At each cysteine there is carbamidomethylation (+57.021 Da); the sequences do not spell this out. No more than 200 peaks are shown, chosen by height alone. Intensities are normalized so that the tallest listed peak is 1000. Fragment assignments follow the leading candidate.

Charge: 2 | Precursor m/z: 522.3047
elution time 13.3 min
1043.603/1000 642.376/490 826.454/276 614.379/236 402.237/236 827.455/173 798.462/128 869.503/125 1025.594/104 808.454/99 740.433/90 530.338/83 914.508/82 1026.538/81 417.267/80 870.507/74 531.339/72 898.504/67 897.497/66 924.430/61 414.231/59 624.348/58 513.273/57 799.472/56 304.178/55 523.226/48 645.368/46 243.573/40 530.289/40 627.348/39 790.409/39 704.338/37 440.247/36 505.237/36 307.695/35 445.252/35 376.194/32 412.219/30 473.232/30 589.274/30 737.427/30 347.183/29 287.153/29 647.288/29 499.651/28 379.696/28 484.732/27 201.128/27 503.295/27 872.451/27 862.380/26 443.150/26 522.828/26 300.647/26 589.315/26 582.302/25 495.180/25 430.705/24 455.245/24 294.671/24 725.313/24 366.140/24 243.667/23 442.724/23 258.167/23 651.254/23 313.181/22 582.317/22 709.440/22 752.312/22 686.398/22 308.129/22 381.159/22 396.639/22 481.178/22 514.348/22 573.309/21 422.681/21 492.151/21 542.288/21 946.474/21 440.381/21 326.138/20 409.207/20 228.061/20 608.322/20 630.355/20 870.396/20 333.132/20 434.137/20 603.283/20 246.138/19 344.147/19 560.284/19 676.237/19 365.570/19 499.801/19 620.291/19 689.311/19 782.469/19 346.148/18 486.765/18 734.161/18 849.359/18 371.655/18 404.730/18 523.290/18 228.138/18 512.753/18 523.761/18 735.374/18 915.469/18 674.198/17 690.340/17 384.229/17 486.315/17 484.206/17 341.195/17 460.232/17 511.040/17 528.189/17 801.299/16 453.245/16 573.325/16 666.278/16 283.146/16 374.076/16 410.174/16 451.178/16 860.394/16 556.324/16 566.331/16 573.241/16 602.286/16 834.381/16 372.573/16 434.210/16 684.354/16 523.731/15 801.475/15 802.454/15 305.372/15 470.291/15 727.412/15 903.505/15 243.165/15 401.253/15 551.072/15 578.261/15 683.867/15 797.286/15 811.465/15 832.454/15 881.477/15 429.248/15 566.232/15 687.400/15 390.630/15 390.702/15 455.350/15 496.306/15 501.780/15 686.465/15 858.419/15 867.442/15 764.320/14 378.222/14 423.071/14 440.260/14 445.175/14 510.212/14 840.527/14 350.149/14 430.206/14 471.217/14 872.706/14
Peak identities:
402.237 → y4
530.289 → y5
627.348 → y6
740.433 → y7
304.178 → b2
417.267 → b3
642.376 → b5
826.454 → b7
897.497 → b8
384.229 → y4-H2O
513.273 → y5-NH3
440.260 → y8-NH3(2+)
287.153 → b2-NH3
496.306 → b4-H2O
313.181 → b5-NH3(2+)
808.454 → b7-H2O
404.730 → b7-H2O(2+)
440.247 → b8-H2O(2+)
614.379 → a5
798.462 → a7
869.503 → a8
1043.603 → parent
799.472 → a7 isotope
827.455 → b7 isotope
870.507 → a8 isotope
898.504 → b8 isotope
Matches:
* FRIPQPSAK: confident
Modifications: none
Formula: C48H78N14O12
Calculated mass: 1042.5924 Da
Mass error: +2.4 ppm
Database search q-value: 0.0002
Measured neutral mass: 1042.595 Da

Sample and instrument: enzyme=trypsin. The mass spectrometer used for acquisition was timsTOF Pro.